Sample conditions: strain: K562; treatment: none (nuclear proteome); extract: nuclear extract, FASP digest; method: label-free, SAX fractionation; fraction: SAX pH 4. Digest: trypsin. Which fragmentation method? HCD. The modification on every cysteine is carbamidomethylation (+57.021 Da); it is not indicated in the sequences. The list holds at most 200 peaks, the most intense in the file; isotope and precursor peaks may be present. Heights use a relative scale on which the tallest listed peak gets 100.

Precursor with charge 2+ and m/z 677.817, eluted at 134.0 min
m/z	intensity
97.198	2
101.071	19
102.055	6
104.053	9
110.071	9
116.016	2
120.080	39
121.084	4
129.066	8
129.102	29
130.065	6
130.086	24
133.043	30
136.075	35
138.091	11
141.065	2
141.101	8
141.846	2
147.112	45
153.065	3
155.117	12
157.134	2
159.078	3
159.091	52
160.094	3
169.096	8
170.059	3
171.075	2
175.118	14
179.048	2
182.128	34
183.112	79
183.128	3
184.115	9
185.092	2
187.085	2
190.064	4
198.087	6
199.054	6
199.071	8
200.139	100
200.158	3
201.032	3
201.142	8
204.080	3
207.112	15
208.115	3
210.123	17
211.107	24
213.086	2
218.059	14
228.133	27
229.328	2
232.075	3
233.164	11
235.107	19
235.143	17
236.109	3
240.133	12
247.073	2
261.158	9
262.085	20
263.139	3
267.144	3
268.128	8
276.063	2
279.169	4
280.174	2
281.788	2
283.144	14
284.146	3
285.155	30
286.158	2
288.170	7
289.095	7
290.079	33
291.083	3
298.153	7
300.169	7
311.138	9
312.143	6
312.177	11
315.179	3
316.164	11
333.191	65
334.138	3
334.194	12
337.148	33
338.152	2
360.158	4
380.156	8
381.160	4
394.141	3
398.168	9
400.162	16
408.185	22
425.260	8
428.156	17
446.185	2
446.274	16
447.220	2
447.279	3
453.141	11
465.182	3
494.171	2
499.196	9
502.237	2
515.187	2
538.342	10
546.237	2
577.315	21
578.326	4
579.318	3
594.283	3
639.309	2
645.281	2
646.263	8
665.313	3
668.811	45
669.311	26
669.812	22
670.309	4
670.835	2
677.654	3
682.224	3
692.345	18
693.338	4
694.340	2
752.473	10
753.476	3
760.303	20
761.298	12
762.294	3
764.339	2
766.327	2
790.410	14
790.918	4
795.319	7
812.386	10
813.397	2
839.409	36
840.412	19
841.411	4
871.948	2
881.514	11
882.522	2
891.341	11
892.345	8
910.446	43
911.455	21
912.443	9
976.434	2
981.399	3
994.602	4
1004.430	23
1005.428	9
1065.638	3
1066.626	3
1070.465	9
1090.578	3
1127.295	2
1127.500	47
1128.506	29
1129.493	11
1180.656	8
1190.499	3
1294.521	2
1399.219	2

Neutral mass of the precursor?
(m/z − 1.00728) × 2 = 1353.619 Da.

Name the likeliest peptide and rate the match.
QVGCAFDMLWK - 0.99

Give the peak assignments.
y1+ = 147.11, y2+ = 333.19, y3+ = 446.27, y4+ = 577.32, y5+ = 692.35, y6+ = 839.41, y7+ = 910.45, y9+ = 1127.50, b2+ = 228.13, b3+ = 285.16, y1-H2O+ = 129.10, y1-NH3+ = 130.09, y2-H2O+ = 315.18, y2-NH3+ = 316.16, b2-H2O+ = 210.12, b2-NH3+ = 211.11, b3-H2O+ = 267.14, b3-NH3+ = 268.13, b4-NH3+ = 428.16, b5-NH3+ = 499.20, b6-H2O+ = 645.28, b6-NH3+ = 646.26, b7-H2O+ = 760.30, b8-H2O+ = 891.34, b9-H2O+ = 1004.43, b10-H2O+ = 1190.50, a1+ = 101.07, a2+ = 200.14, prec-H2O++ = 668.81, int. GC-CO = 190.06, int. CA-CO = 204.08, int. GC = 218.06, int. CA = 232.08, int. DM = 247.07, int. GCA = 289.10, int. LW = 300.17, int. AFD = 334.14, int. DML = 360.16, int. FDM = 394.14, int. AFDM = 465.18, int. CAFD = 494.17, int. DMLW = 546.24, M immonium = 104.05, F immonium = 120.08, C(cam) immonium = 133.04, W immonium = 159.09, F immonium 13C = 121.08, W immonium 13C = 160.09, a2+ 13C = 201.14, b3+ 13C = 286.16, y2+ 13C = 334.19, y3+ 13C = 447.28, prec-H2O++ 13C = 669.31, prec-H2O++ 13C2 = 669.81, prec-H2O++ 13C3 = 670.31, y6+ 13C = 840.41, y6+ 13C2 = 841.41, b8-H2O+ 13C = 892.35, y7+ 13C = 911.46, b9-H2O+ 13C = 1005.43, y9+ 13C = 1128.51

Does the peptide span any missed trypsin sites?
No.

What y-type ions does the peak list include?
y1, y2, y3, y4, y5, y6, y7 and y9.

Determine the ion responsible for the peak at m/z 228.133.
The ion b2+ accounts for m/z 228.133: the first 2 residues (QV), charge 1+.